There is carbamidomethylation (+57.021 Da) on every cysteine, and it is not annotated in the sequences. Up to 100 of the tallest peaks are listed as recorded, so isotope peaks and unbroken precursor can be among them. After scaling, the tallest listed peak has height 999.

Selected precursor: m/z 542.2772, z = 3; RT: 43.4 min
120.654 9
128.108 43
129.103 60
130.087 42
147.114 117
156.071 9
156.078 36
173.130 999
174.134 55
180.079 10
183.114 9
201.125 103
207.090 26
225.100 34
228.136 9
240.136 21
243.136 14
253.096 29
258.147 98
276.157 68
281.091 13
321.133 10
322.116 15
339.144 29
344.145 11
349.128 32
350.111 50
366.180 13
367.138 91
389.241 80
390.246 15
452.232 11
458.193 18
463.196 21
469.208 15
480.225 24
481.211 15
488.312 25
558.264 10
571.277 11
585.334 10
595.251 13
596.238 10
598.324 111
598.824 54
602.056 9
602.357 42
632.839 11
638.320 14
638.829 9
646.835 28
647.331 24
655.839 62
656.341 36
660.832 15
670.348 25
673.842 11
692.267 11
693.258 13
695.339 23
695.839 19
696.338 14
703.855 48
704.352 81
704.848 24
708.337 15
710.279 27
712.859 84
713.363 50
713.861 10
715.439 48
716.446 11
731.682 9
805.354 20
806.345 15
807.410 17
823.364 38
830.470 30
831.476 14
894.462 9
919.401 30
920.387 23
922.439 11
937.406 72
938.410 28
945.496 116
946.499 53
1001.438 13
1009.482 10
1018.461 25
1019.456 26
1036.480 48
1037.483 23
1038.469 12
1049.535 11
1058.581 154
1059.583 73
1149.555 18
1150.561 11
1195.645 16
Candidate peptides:
1. SLNN[Deamidated]HLDDLNVLEK (prob. 0.90)
2. SLN[Deamidated]NHLDDLNVLEK (prob. 0.10)
Molecular formula: C69H113N19O26
Calculated monoisotopic mass: 1623.8104 Da
Mass error: -0.4 ppm
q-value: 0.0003
Observed mass: 1623.810 Da
Order not shown by the fragments: S1-L2
Peak assignments, taking the likeliest candidate: 173.130 = a2 | 1058.581 = y9 | 147.114 = y1 | 945.496 = y8 | 598.324 = y10²⁺ | 201.125 = b2 | 258.147 = y2-H2O | 367.138 = int NN[Deamidated]H | 712.859 = y12²⁺ | 704.352 = y12-NH3²⁺ | 389.241 = y3 | 1059.583 = y9 M+1 | 276.157 = y2 | 655.839 = y11²⁺ | 129.103 = y1-H2O | 174.134 = a2 M+1 | 598.824 = y10²⁺ M+1 | 946.499 = y8 M+1 | 713.363 = y12²⁺ M+1 | 703.855 = y12-H2O²⁺ | 715.439 = y6 | 602.357 = y5 | 130.087 = y1-NH3 | 656.341 = y11²⁺ M+1 | 225.100 = int N[Deamidated]H-CO | 830.470 = y7 | 253.096 = int N[Deamidated]H | 646.835 = y11-H2O²⁺ | 488.312 = y4 | 704.848 = y12-NH3²⁺ M+1 | 647.331 = y11-H2O²⁺ M+1 | 480.225 = int LNN[Deamidated]H | 458.193 = int DDLN | 1195.645 = y10 | 481.211 = int N[Deamidated]HLD | 390.246 = y3 M+1 | 831.476 = y7 M+1 | 243.136 = int LE | 366.180 = int N[Deamidated]HL | 716.446 = y6 M+1 | 713.861 = y12²⁺ M+2 | 585.334 = y5-NH3 | 228.136 = int LN | 183.114 = b2-H2O

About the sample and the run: Protease for the digest: trypsin. MS2 spectra: HCD, acquired on Orbitrap Exploris 480.